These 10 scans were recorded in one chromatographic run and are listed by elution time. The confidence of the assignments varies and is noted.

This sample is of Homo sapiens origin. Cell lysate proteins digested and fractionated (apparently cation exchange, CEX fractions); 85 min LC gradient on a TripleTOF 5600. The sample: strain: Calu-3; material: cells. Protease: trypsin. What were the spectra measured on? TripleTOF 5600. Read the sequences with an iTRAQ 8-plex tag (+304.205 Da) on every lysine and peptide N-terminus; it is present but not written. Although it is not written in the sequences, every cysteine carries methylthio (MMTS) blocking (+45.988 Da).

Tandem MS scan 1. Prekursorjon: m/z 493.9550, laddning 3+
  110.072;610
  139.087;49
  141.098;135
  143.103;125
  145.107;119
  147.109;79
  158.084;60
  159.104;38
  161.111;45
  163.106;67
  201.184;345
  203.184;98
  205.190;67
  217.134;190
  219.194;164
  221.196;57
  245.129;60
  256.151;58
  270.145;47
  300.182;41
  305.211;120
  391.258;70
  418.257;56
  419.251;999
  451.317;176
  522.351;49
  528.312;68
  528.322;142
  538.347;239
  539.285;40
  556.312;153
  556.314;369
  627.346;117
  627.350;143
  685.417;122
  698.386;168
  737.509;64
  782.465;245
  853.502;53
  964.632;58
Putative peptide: NHAAPFSK [0.99]
Peak annotations:
| m/z | ion |
|---|---|
| 451.317 | y1 |
| 538.347 | y2 |
| 685.417 | y3 |
| 782.465 | y4 |
| 853.502 | y5 |
| 419.251 | b1 |
| 556.314 | b2 |
| 627.350 | b3 |
| 698.386 | b4 |
| 418.257 | y5-H2O^2 |
| 539.285 | b2-NH3 |
| 270.145 | b2-NH3^2 |
| 391.258 | a1 |
| 528.322 | a2 |
| 217.134 | int PF-CO |
| 245.129 | int PF |
| 110.072 | H immonium |
| 305.211 | tag ion |

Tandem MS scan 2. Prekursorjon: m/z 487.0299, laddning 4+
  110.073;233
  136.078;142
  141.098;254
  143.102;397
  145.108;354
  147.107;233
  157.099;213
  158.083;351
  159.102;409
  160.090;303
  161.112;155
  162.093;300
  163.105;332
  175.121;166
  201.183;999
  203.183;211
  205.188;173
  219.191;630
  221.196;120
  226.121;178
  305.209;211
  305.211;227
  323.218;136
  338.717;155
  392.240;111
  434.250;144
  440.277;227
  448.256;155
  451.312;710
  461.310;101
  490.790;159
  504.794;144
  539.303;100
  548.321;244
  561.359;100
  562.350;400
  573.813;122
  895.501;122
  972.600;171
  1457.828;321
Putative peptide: RYPSSISSSPQK [0.90]
Peak annotations:
| m/z | ion |
|---|---|
| 451.312 | y1 |
| 338.717 | y3^2 |
| 461.310 | b1 |
| 895.501 | b5 |
| 448.256 | b5^2 |
| 504.794 | b6^2 |
| 562.350 | y2-NH3 |
| 539.303 | b7-H2O^2 |
| 136.078 | Y immonium |
| 305.211 | tag ion |

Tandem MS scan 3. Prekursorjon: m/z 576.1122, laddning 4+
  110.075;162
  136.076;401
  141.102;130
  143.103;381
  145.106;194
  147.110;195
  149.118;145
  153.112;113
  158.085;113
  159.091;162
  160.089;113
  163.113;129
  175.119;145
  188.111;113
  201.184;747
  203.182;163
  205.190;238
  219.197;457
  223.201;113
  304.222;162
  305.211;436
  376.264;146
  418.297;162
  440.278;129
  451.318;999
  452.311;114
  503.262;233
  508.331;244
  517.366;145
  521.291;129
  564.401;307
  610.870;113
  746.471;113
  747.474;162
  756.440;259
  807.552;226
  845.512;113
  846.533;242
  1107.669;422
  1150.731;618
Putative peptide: KAPSDLYQIILK [0.90]
Peak annotations:
| m/z | ion |
|---|---|
| 451.318 | y1 |
| 564.401 | y2 |
| 1107.669 | b5 |
| 610.870 | b6^2 |
| 756.440 | b8^2 |
| 136.076 | Y immonium |
| 305.211 | tag ion |

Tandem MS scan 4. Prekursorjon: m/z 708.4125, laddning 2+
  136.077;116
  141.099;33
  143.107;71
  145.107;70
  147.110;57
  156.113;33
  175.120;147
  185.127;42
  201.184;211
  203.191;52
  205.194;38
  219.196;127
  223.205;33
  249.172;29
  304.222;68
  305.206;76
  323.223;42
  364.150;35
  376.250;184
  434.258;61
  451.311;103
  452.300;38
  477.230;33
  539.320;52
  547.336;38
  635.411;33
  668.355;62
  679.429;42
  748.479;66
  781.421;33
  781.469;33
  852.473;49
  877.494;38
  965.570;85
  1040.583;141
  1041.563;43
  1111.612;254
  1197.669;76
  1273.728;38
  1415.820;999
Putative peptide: AYELALYLR [0.99]
Peak annotations:
| m/z | ion |
|---|---|
| 175.120 | y1 |
| 748.479 | y6 |
| 1040.583 | y8 |
| 376.250 | b1 |
| 539.320 | b2 |
| 668.355 | b3 |
| 852.473 | b5 |
| 965.570 | b6 |
| 547.336 | y4-NH3 |
| 1415.820 | precursor |
| 136.077 | Y immonium |

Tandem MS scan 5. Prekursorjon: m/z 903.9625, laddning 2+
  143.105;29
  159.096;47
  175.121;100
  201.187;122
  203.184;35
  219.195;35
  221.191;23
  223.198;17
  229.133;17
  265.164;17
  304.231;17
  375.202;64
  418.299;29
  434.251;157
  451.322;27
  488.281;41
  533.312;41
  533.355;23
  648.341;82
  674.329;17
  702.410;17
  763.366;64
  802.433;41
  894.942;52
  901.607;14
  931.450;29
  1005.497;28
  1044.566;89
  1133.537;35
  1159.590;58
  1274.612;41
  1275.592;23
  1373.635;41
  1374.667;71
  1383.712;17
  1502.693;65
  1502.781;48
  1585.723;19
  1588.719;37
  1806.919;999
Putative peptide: EVDDLEQWIAER [0.99]
Peak annotations:
| m/z | ion |
|---|---|
| 175.121 | y1 |
| 375.202 | y3 |
| 488.281 | y4 |
| 802.433 | y6 |
| 931.450 | y7 |
| 1044.566 | y8 |
| 1159.590 | y9 |
| 1274.612 | y10 |
| 434.251 | b1 |
| 648.341 | b3 |
| 763.366 | b4 |
| 1005.497 | b6 |
| 894.942 | precursor-H2O^2 |
| 1806.919 | precursor |

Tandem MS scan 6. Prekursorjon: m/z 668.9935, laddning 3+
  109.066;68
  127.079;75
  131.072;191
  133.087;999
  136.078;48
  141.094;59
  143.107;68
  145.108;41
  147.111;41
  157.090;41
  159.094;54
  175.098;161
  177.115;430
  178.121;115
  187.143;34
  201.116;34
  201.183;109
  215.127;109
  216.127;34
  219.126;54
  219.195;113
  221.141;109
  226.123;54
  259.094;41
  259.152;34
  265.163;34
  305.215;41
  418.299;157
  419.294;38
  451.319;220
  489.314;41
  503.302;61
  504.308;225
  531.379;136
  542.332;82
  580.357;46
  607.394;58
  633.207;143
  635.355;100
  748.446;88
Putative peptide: TTQIPQWCVEYMR [0.60]
Peak annotations:
| m/z | ion |
|---|---|
| 635.355 | b3 |
| 748.446 | b4 |
| 136.078 | Y immonium |
| 159.094 | W immonium |
| 305.215 | tag ion |

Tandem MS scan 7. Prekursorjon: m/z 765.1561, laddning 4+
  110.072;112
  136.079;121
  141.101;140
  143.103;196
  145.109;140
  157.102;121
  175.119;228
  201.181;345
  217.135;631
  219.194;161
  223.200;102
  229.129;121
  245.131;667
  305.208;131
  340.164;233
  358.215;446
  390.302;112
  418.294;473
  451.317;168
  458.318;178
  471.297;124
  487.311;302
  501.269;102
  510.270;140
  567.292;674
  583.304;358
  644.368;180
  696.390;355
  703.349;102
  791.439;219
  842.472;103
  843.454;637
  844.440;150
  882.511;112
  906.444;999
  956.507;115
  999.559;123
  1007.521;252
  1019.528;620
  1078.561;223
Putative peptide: LCPGGQLPFLLYGTEVHTDTNK [0.90]
Peak annotations:
| m/z | ion |
|---|---|
| 451.317 | y1 |
| 510.270 | y6^2 |
| 418.294 | b1 |
| 567.292 | b2 |
| 906.444 | b6 |
| 1019.528 | b7 |
| 501.269 | y6-H2O^2 |
| 703.349 | b4-H2O |
| 390.302 | a1 |
| 471.297 | int LPFL |
| 110.072 | H immonium |

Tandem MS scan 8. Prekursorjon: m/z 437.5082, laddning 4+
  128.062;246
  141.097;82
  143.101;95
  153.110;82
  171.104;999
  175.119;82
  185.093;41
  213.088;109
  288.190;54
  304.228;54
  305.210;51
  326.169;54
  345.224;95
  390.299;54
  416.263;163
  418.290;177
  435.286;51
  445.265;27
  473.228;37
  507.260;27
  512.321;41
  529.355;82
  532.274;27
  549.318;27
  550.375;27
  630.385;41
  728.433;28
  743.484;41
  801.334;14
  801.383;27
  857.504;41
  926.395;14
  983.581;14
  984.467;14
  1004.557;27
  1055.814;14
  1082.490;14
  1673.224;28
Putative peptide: LPDIFEAQIAGLR [0.99]
Peak annotations:
| m/z | ion |
|---|---|
| 175.119 | y1 |
| 345.224 | y3 |
| 416.263 | y4 |
| 529.355 | y5 |
| 728.433 | y7 |
| 1004.557 | y9 |
| 418.290 | b1 |
| 630.385 | b3 |
| 512.321 | y5-NH3 |
| 390.299 | a1 |
| 326.169 | int PDI |
| 305.210 | tag ion |

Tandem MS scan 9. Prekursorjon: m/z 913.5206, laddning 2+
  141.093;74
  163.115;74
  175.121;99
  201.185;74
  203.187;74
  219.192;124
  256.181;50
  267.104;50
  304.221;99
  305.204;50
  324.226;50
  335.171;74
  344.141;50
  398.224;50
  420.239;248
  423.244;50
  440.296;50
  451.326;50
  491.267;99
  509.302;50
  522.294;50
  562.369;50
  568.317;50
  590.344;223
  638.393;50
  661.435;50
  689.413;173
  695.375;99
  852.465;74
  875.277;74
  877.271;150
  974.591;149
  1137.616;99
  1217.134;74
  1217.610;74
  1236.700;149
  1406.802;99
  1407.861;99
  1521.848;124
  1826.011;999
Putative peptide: DAVVYPILVEFTR [0.90]
Peak annotations:
| m/z | ion |
|---|---|
| 175.121 | y1 |
| 1137.616 | y9 |
| 1236.700 | y10 |
| 1406.802 | y12 |
| 420.239 | b1 |
| 590.344 | b3 |
| 689.413 | b4 |
| 852.465 | b5 |
| 324.226 | int PIL |

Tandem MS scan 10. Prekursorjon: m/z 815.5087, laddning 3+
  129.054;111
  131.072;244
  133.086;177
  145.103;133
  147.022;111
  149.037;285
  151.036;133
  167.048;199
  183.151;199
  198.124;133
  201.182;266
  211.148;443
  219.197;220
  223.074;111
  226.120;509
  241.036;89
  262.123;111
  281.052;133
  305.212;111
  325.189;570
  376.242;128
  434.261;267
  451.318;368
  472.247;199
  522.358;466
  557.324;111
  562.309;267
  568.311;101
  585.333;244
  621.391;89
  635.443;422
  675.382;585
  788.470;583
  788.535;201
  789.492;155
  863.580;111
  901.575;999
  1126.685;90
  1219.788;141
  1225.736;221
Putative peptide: EQLIIPQVPLFNILAK [0.99]
Peak annotations:
| m/z | ion |
|---|---|
| 451.318 | y1 |
| 522.358 | y2 |
| 635.443 | y3 |
| 1219.788 | y8 |
| 434.261 | b1 |
| 562.309 | b2 |
| 788.470 | b4 |
| 901.575 | b5 |
| 1126.685 | b7 |
| 1225.736 | b8 |
| 325.189 | int PQV |
| 305.212 | tag ion |